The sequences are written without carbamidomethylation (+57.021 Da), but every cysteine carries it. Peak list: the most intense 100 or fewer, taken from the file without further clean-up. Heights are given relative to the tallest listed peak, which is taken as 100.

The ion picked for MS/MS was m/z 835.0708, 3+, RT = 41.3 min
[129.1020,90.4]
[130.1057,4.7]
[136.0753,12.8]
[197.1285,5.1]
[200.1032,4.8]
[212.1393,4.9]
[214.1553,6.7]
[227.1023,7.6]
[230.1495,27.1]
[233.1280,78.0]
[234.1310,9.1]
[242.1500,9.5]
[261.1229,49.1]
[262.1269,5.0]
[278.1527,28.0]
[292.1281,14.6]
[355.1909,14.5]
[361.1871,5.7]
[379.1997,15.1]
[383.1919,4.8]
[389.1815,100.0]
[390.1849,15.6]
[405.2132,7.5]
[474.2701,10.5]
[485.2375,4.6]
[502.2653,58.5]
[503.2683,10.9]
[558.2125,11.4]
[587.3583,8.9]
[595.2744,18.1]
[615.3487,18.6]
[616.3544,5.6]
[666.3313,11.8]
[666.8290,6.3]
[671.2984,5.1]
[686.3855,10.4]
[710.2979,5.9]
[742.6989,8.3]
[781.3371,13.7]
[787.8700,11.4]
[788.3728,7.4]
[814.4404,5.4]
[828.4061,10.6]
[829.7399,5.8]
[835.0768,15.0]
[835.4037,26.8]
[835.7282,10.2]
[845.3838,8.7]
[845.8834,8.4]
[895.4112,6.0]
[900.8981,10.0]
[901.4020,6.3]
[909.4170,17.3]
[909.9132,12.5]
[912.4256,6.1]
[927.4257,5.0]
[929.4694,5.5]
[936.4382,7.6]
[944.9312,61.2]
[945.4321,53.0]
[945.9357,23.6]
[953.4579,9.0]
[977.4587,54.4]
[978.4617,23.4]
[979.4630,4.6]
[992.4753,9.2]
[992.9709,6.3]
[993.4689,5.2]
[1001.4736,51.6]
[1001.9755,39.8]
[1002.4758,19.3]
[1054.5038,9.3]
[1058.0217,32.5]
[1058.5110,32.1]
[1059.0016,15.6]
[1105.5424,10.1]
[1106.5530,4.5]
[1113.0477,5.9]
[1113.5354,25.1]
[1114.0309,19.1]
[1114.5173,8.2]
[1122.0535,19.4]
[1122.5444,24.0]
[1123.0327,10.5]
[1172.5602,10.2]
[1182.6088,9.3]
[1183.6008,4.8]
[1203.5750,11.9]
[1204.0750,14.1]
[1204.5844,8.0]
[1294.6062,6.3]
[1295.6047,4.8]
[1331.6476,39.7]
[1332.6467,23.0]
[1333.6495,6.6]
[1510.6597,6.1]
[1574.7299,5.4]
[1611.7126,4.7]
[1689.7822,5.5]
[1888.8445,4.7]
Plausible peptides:
1. PYQLIAQDNEPEKPVADSETKM [99%]
Modifications: none | Calculated monoisotopic mass: 2502.1948 Da | Protein: Excitatory amino acid transporter 1 (Slc1a3, P56564) | Position in protein: 522-543 | Organism: Mus musculus
Peak labels: Y immonium (136.0753); PV internal (197.1285); AQ internal (200.1032); TK-H2O internal (212.1393); QL-CO internal (214.1553); EP internal (227.1023); TK internal (230.1495); a(2) (233.1280); a(2) isotope (234.1310); QL internal (242.1500); b(2) (261.1229); b(2) isotope (262.1269); y(2) (278.1527); YQ internal (292.1281); a(3) (361.1871); y(3) (379.1997); PVAD internal (383.1919); b(3) (389.1815); b(3) isotope (390.1849); YQL internal (405.2132); a(4) (474.2701); b(4)-NH3 (485.2375); b(4) (502.2653); b(4) isotope (503.2683); a(5) (587.3583); y(5) (595.2744); b(5) (615.3487); b(5) isotope (616.3544); y(12)^2 (666.3313); y(12)^2 isotope (666.8290); b(6) (686.3855); y(6) (710.2979); y(7) (781.3371); y(14)^2 (787.8700); y(14)^2 isotope (788.3728); b(7) (814.4404); y(15)^2 (845.3838); y(15)^2 isotope (845.8834); y(16)-NH3^2 (900.8981); y(16)-NH3^2 isotope (901.4020); y(16)^2 (909.4170); y(16)^2 isotope (909.9132); b(8) (929.4694); y(17)^2 (944.9312); y(17)^2 isotope (945.4321); y(17)^2 2nd isotope (945.9357); y(9) (977.4587); y(9) isotope (978.4617); y(9) 2nd isotope (979.4630); y(18)-H2O^2 (992.4753); y(18)-H2O^2 isotope (992.9709); y(18)-H2O^2 2nd isotope (993.4689); y(18)^2 (1001.4736); y(18)^2 isotope (1001.9755); y(18)^2 2nd isotope (1002.4758); y(19)^2 (1058.0217); y(20)-H2O^2 (1113.0477); b(20)^2 (1113.5354); b(20)^2 isotope (1114.0309); y(20)^2 (1122.0535); b(10) (1172.5602); y(21)^2 (1203.5750); y(21)^2 isotope (1204.0750); y(21)^2 2nd isotope (1204.5844); y(12) (1331.6476); y(12) isotope (1332.6467); y(12) 2nd isotope (1333.6495); y(14) (1574.7299); y(17) (1888.8445)

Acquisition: Species listed for the study: Homo sapiens and Mus musculus. Conditions of this sample: strain: C57BL/6; material: cerebellum; genotype: Sacs knockout; extract: whole tissue lysate (8 M urea); method: Orbitrap Exploris 480. The digesting enzyme was trypsin. MS2 fragmentation method: HCD.